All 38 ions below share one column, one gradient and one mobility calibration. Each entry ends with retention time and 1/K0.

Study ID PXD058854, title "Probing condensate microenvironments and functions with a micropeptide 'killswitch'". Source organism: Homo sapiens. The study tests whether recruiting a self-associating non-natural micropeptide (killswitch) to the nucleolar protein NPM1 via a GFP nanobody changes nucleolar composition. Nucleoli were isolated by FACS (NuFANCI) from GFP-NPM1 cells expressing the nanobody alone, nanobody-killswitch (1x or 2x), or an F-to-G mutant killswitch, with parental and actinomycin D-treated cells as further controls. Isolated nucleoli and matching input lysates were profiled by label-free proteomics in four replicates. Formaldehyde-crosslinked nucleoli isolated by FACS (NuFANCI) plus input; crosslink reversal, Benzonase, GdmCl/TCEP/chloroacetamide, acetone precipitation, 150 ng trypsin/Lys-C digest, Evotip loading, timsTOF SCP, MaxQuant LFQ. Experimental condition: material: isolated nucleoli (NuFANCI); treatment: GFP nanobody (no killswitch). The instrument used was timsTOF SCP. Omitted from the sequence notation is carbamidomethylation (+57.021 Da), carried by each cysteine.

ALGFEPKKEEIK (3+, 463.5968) RT 21.0 min; 1/K0 = 0.745
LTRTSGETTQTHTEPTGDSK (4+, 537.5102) RT 11.1 min; 1/K0 = 0.850
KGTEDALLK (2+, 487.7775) RT 16.4 min; 1/K0 = 0.810
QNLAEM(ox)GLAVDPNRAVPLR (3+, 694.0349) RT 36.7 min; 1/K0 = 0.956
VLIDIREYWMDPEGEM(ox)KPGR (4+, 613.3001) RT 45.6 min; 1/K0 = 0.892
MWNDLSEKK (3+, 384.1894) RT 19.7 min; 1/K0 = 0.686
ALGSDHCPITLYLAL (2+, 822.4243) RT 55.5 min; 1/K0 = 1.074
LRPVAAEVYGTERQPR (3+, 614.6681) RT 21.6 min; 1/K0 = 0.955
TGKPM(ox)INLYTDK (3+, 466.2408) RT 22.9 min; 1/K0 = 0.785
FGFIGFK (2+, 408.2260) RT 42.7 min; 1/K0 = 0.736
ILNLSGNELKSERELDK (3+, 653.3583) RT 29.4 min; 1/K0 = 0.897
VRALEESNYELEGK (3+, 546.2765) RT 23.6 min; 1/K0 = 0.820
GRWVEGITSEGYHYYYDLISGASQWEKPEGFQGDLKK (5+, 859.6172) RT 53.5 min; 1/K0 = 1.064
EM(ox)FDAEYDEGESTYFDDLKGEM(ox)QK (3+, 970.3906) RT 37.8 min; 1/K0 = 1.073
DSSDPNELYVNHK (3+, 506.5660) RT 18.0 min; 1/K0 = 0.793
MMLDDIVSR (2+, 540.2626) RT 37.8 min; 1/K0 = 0.863
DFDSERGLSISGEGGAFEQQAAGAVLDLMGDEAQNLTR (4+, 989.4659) RT 62.7 min; 1/K0 = 1.223
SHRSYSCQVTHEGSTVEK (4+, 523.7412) RT 11.6 min; 1/K0 = 0.838
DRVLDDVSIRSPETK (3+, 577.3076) RT 26.5 min; 1/K0 = 0.849
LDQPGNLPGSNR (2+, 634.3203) RT 19.7 min; 1/K0 = 0.916
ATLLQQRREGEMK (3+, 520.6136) RT 15.4 min; 1/K0 = 0.785
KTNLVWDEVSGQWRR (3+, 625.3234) RT 36.4 min; 1/K0 = 0.898
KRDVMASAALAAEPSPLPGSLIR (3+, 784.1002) RT 41.2 min; 1/K0 = 0.952
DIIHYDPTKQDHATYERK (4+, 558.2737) RT 21.0 min; 1/K0 = 0.801
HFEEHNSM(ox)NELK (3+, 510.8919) RT 11.9 min; 1/K0 = 0.802
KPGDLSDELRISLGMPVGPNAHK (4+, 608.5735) RT 42.2 min; 1/K0 = 0.888
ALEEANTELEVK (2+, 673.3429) RT 26.4 min; 1/K0 = 0.987
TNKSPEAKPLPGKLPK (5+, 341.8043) RT 16.0 min; 1/K0 = 0.703
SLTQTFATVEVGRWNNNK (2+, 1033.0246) RT 39.3 min; 1/K0 = 1.259
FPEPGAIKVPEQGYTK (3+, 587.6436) RT 33.2 min; 1/K0 = 0.911
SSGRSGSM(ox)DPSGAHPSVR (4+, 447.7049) RT 11.2 min; 1/K0 = 0.787
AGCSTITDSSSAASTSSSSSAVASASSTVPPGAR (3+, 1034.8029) RT 27.1 min; 1/K0 = 1.245
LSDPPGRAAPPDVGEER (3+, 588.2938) RT 20.1 min; 1/K0 = 0.837
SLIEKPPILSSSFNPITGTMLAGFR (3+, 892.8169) RT 59.9 min; 1/K0 = 0.988
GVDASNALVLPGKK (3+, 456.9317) RT 27.9 min; 1/K0 = 0.762
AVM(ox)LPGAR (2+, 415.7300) RT 21.5 min; 1/K0 = 0.763
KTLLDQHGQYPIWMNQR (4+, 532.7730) RT 36.2 min; 1/K0 = 0.834
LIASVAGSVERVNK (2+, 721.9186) RT 26.4 min; 1/K0 = 1.063